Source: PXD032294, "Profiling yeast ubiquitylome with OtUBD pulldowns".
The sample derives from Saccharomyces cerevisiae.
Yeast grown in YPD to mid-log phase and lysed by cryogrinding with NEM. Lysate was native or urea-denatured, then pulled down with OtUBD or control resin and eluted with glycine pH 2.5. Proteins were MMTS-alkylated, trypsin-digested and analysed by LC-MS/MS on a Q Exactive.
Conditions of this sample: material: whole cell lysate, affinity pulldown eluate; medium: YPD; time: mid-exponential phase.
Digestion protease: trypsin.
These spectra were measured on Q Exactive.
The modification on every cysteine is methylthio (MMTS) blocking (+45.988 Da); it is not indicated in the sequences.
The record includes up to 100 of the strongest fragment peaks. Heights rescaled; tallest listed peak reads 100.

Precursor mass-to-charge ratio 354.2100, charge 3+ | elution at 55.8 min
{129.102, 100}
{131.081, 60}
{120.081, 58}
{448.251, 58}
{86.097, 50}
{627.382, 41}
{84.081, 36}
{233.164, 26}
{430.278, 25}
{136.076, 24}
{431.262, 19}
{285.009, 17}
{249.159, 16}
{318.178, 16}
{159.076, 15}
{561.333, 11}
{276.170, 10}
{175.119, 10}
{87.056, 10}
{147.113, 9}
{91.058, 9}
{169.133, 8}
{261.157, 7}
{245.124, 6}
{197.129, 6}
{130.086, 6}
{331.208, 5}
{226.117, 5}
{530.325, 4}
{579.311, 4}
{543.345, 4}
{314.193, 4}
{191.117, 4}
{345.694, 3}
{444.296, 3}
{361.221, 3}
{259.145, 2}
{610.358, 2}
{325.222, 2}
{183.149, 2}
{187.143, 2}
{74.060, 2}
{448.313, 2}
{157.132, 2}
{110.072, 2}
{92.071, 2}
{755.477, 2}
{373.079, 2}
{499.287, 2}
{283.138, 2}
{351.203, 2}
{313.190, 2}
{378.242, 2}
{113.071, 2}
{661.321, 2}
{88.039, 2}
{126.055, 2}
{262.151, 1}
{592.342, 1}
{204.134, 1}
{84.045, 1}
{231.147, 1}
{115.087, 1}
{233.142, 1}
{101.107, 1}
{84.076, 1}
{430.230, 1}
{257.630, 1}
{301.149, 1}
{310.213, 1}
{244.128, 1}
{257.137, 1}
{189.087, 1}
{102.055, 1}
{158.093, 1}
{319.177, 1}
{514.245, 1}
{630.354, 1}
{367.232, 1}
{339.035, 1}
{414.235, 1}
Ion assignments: y1 = 147.113, y1++ = 74.060, y2 = 261.157, y2++ = 131.081, y3 = 318.178, y4 = 431.262, y5 = 530.325, y6 = 627.382, y6++ = 314.193, y7 = 755.477, y7++ = 378.242, b2 = 159.076, b6 = 630.354, y1-H2O = 129.102, y1-NH3 = 130.086, y2-NH3 = 244.128, y3-NH3 = 301.149, y4-NH3 = 414.235, y6-NH3 = 610.358, int PVL = 310.213, int KPV = 325.222, int PVLG = 367.232, immonium K-NH3 = 84.081, immonium L/I = 86.097, immonium N = 87.056, immonium K = 101.107, immonium F = 120.081
Suggested sequence: SAFKPVLGNK (very strong)
Modifications: none | Formula: C49H81N13O13 | Monoisotopic mass: 1059.6077 Da | Backbone bonds with an ion: 8 of 9 | Taxon: Saccharomyces cerevisiae